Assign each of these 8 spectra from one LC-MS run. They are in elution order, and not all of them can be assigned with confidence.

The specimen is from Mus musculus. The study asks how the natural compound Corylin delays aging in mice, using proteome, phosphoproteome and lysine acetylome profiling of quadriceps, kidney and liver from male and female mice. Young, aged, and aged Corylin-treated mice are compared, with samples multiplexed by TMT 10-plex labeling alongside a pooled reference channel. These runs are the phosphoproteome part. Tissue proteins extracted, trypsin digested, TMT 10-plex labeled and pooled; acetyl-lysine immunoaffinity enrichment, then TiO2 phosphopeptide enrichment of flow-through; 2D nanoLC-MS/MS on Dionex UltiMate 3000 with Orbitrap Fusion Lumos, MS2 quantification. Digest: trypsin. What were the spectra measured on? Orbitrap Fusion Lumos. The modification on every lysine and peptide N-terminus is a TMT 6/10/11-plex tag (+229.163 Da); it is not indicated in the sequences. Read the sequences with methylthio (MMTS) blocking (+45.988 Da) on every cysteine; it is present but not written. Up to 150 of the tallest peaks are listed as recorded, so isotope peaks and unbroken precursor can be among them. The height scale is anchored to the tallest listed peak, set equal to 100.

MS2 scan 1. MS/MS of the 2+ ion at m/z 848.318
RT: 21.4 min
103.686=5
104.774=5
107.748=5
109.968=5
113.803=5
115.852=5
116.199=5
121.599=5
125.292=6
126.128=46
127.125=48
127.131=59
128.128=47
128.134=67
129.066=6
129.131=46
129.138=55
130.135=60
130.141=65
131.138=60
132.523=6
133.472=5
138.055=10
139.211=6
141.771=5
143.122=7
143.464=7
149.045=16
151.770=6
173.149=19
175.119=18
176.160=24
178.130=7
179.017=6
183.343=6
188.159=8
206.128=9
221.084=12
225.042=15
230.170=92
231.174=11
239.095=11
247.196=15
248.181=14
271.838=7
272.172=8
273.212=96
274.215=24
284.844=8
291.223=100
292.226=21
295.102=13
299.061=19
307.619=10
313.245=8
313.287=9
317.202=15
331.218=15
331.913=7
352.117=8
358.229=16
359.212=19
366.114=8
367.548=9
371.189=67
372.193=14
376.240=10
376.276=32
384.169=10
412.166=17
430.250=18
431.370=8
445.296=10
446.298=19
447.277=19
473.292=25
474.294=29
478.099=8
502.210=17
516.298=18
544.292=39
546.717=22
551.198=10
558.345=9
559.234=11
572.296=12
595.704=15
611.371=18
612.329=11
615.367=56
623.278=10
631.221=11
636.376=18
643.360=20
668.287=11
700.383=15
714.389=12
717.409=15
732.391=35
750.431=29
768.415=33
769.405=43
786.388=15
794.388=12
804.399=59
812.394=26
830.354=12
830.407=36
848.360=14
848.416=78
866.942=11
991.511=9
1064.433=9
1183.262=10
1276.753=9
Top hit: unassigned

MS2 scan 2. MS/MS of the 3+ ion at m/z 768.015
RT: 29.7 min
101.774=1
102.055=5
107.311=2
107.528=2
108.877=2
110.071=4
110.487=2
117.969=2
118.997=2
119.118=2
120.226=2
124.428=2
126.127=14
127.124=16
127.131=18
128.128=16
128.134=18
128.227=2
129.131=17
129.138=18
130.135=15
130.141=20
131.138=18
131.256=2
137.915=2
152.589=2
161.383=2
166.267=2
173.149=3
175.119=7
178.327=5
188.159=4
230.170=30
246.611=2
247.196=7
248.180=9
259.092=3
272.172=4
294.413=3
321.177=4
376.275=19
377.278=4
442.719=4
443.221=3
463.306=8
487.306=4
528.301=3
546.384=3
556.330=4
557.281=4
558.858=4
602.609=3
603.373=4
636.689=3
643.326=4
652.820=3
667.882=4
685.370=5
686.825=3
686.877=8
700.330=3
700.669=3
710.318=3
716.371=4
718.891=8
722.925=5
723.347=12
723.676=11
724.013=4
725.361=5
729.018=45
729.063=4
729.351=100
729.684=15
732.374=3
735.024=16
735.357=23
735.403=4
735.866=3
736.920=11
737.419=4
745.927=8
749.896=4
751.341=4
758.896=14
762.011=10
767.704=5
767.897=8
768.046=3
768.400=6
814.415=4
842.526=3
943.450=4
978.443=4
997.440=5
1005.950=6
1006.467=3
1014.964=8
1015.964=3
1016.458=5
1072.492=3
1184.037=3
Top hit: no reliable match

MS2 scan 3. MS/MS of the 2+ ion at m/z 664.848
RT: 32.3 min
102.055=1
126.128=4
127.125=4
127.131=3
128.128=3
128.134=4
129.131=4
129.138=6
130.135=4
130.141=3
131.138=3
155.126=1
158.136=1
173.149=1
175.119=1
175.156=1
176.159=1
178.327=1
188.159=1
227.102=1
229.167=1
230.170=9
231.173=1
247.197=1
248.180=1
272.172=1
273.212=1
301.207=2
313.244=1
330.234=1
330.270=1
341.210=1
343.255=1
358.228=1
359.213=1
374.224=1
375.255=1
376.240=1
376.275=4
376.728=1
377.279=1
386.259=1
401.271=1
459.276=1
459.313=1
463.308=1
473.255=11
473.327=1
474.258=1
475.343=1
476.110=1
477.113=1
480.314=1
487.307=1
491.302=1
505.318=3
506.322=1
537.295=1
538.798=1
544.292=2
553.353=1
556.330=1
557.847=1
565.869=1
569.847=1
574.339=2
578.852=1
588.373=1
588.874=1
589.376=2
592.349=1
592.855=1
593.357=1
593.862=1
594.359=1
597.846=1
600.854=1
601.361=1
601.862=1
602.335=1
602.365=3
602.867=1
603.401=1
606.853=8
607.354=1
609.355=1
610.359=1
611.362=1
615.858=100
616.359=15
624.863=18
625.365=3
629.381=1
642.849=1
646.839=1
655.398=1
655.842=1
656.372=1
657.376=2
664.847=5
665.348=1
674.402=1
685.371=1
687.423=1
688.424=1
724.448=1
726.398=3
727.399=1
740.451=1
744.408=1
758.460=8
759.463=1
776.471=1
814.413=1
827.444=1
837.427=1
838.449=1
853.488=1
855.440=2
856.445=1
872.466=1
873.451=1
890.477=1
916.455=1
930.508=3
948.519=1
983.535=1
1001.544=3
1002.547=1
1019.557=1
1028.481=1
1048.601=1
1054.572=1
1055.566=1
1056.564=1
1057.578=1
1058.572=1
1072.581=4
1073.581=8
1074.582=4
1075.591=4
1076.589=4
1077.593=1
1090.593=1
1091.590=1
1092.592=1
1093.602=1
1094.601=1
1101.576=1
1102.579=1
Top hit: AGDALS[+79.9663]EK [0.95]
Annotated peaks: 376.275 y1+; 505.318 y2+; 1028.481 y7+; 301.207 b1+; 358.228 b2+; 473.255 b3+; 544.292 b4+; 657.376 b5+; 487.307 y2-H2O+; 574.339 y3-H3PO4+; 687.423 y4-H3PO4+; 758.460 y5-H3PO4+; 930.508 y7-H3PO4+; 726.398 b6-H3PO4+; 855.440 b7-H3PO4+; 273.212 a1+; 330.234 a2+; 629.381 a5+; 615.858 prec-H3PO4++; 655.842 prec-H2O++; 664.847 prec++; 102.055 imm. E; 230.170 cleaved tag; 126.128 tag reporter; 127.125 tag reporter; 127.131 tag reporter; 128.128 tag reporter; 128.134 tag reporter; 129.131 tag reporter; 129.138 tag reporter; 130.135 tag reporter; 130.141 tag reporter; 131.138 tag reporter; 231.173 cleaved tag iso1; 377.279 y1+ iso1; 474.258 b3+ iso1; 506.322 y2+ iso1; 616.359 prec-H3PO4++ iso1; 665.348 prec++ iso1; 688.424 y4-H3PO4+ iso1; 727.399 b6-H3PO4+ iso1; 759.463 y5-H3PO4+ iso1; 856.445 b7-H3PO4+ iso1

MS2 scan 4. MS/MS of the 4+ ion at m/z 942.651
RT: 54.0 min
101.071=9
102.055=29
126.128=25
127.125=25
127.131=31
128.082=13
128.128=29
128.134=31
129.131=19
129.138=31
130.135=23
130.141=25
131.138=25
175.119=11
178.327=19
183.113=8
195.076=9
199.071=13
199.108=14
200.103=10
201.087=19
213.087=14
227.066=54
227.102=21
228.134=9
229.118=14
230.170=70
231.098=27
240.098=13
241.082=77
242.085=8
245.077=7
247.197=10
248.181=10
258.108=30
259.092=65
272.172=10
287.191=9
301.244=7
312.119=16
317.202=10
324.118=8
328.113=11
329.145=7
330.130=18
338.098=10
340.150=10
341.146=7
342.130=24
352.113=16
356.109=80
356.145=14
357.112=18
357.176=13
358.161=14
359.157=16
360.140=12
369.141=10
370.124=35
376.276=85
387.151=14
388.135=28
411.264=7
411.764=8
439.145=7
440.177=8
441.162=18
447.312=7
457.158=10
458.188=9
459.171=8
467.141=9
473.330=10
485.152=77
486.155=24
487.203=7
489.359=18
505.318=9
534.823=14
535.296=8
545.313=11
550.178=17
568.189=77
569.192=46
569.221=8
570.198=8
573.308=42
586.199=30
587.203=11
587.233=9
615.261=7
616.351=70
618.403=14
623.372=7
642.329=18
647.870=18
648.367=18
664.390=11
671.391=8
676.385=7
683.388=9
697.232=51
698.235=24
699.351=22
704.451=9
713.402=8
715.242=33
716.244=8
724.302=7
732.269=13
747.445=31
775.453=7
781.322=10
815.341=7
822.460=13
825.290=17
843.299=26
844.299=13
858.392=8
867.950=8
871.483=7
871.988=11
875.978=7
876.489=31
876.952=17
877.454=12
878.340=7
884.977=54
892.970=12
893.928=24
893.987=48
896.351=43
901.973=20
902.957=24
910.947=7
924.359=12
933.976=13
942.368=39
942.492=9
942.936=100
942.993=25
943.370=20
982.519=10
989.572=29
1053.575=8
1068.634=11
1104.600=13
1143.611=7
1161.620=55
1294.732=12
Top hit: unknown

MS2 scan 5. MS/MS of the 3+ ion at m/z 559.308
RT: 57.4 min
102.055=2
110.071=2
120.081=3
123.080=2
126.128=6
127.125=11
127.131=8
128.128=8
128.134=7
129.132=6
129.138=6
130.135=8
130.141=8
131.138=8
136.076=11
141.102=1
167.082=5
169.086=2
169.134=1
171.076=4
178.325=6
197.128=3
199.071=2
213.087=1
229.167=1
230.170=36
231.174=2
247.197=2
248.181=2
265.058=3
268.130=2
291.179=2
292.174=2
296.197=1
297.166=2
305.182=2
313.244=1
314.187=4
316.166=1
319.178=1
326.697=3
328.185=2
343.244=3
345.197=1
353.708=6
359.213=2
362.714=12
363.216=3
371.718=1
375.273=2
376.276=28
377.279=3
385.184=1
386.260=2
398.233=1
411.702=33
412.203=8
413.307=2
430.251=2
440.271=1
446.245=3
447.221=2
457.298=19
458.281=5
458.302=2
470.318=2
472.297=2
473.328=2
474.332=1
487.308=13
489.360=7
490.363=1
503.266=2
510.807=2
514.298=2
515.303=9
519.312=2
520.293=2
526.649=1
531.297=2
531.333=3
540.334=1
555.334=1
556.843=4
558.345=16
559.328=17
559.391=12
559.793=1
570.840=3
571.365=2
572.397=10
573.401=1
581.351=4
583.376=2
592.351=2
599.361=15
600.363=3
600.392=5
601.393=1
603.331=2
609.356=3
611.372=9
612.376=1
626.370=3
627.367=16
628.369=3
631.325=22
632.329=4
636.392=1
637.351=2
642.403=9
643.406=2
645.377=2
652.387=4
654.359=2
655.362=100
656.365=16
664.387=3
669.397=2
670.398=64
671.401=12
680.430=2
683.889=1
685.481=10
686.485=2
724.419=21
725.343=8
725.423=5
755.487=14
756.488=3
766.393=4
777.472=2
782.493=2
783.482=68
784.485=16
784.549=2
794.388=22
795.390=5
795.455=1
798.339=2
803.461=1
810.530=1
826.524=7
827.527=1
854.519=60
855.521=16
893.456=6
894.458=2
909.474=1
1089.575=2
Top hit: DTGQYVLT[+79.9663]LK [0.99]
Annotated peaks: 376.276 y1+; 489.360 y2+; 345.197 b1+; 446.245 b2+; 503.266 b3+; 631.325 b4+; 794.388 b5+; 893.456 b6+; 572.397 y3-H3PO4+; 685.481 y4-H3PO4+; 343.244 y4-H3PO4++; 784.549 y5-H3PO4+; 514.298 y6-H2O++; 1089.575 b8-H3PO4+; 603.331 a4+; 766.393 a5+; 526.649 prec-H3PO4+++; 136.076 imm. Y; 230.170 cleaved tag; 126.128 tag reporter; 127.125 tag reporter; 127.131 tag reporter; 128.128 tag reporter; 128.134 tag reporter; 129.132 tag reporter; 129.138 tag reporter; 130.135 tag reporter; 130.141 tag reporter; 131.138 tag reporter; 231.174 cleaved tag iso1; 377.279 y1+ iso1; 490.363 y2+ iso1; 573.401 y3-H3PO4+ iso1; 632.329 b4+ iso1; 686.485 y4-H3PO4+ iso1; 795.390 b5+ iso1; 894.458 b6+ iso1

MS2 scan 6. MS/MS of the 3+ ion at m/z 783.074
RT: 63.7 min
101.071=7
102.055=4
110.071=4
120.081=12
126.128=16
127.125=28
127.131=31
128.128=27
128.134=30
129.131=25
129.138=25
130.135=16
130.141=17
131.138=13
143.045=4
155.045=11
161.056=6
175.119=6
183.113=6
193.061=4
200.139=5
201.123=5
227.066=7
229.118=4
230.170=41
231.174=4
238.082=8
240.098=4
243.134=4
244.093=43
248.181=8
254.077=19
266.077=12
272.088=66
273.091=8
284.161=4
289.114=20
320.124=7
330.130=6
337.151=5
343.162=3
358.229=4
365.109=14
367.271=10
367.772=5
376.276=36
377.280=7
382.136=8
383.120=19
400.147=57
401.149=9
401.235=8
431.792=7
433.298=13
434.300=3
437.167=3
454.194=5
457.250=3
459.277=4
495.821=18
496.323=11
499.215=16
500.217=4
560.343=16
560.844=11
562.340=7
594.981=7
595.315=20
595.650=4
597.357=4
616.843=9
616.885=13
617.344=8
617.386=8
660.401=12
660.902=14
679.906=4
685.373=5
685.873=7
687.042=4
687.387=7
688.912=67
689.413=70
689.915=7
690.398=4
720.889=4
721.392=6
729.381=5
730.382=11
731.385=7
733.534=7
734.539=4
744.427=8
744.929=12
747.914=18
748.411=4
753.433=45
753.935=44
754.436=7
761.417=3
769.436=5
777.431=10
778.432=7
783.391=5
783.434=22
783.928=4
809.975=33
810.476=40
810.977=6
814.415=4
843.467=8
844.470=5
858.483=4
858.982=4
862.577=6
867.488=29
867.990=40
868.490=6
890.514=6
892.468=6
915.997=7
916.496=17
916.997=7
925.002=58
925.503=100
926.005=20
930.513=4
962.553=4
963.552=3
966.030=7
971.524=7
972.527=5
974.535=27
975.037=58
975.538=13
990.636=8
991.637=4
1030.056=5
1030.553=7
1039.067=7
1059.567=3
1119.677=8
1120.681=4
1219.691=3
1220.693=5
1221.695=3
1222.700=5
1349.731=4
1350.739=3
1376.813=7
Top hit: NGIPY[+79.9663]MNEEQEKK [0.50]; else other [0.50]
Annotated peaks: 376.276 y1+; 733.534 y2+; 367.271 y2++; 862.577 y3+; 431.792 y3++; 990.636 y4+; 495.821 y4++; 1119.677 y5+; 560.343 y5++; 401.235 b2+; 101.071 imm. Q; 102.055 imm. E; 230.170 cleaved tag; 126.128 tag reporter; 127.125 tag reporter; 127.131 tag reporter; 128.128 tag reporter; 128.134 tag reporter; 129.131 tag reporter; 129.138 tag reporter; 130.135 tag reporter; 130.141 tag reporter; 131.138 tag reporter; 231.174 cleaved tag iso1; 367.772 y2++ iso1; 377.280 y1+ iso1; 496.323 y4++ iso1; 560.844 y5++ iso1; 734.539 y2+ iso1; 991.637 y4+ iso1; 1120.681 y5+ iso1

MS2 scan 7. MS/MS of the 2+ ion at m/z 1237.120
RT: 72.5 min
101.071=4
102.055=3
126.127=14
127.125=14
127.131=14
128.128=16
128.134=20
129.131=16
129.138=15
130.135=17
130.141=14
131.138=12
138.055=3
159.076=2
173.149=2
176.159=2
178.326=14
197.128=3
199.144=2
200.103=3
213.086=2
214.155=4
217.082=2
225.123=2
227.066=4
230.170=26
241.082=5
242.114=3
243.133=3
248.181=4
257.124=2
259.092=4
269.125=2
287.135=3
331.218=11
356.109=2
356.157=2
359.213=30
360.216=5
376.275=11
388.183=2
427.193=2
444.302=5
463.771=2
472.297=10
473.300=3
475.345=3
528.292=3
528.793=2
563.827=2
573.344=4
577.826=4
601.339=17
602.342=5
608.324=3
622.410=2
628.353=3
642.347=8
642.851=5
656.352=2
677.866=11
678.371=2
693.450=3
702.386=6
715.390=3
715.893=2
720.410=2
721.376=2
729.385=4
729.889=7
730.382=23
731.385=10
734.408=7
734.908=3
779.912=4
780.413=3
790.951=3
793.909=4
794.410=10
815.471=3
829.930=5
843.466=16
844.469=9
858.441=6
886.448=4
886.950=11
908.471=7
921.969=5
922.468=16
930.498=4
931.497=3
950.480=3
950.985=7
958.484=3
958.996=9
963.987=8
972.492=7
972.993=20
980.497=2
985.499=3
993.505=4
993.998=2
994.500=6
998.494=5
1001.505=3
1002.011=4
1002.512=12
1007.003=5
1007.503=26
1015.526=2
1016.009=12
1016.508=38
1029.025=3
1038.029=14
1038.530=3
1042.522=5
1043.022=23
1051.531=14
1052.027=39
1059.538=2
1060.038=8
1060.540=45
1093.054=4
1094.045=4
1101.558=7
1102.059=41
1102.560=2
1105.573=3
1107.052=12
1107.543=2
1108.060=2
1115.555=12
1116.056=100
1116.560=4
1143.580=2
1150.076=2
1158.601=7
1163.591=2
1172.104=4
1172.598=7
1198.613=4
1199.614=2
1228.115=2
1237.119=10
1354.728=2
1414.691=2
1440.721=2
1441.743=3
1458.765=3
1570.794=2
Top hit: no peptide assigned

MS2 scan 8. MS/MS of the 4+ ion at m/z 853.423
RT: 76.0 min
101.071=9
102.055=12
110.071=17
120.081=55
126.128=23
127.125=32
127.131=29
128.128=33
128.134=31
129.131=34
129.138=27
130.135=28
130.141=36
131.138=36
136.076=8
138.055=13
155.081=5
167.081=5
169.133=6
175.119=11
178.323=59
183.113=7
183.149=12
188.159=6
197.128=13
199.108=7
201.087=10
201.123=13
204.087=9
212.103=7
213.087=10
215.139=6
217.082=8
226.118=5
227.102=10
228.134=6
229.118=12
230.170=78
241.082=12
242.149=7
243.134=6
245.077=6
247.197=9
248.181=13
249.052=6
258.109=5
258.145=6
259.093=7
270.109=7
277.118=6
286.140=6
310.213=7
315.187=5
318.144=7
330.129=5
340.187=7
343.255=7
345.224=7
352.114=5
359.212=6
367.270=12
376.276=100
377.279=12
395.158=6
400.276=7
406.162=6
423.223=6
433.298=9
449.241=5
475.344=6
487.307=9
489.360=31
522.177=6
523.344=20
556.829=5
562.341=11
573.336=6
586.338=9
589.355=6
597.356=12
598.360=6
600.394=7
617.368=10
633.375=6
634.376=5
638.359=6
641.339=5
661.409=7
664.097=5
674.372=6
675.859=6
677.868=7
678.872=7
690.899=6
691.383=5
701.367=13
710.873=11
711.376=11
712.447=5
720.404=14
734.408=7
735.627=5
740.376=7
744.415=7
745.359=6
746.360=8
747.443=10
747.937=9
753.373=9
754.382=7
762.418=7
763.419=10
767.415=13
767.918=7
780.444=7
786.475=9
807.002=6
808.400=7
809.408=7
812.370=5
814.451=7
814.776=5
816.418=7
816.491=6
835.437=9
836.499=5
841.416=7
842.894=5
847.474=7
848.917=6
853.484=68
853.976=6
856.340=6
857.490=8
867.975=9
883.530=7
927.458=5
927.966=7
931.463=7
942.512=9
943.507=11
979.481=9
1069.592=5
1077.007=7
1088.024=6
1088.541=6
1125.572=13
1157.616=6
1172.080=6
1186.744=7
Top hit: unidentified